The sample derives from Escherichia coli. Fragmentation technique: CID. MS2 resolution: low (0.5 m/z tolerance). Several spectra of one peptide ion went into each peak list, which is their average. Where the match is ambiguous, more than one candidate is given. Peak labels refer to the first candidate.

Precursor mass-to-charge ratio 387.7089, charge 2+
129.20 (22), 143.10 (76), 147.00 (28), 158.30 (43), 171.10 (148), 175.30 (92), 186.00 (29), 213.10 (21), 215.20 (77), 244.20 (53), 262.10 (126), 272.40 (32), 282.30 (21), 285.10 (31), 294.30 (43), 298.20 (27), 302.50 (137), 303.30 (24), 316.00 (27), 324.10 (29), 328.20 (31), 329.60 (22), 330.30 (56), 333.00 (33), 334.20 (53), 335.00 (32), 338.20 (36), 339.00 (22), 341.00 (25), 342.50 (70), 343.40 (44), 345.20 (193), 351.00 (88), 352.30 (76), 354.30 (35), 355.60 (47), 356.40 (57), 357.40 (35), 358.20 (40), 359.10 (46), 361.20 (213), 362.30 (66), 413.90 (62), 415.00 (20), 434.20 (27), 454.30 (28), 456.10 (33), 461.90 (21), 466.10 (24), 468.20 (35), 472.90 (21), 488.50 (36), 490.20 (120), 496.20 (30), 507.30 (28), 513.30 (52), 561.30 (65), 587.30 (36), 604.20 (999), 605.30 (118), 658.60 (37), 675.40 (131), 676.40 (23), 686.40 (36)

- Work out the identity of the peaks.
  175.30  y1
262.10  y2
361.20  y3
490.20  y4
604.20  y5
302.50  y5^2
675.40  y6
171.10  b2
285.10  b3
513.30  b5
496.20  b5-NH3
143.10  a2
362.30  y3 iso1
605.30  y5 iso1
676.40  y6 iso1

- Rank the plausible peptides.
  VANEVSR - 0.99

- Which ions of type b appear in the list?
  b2, b3 and b5.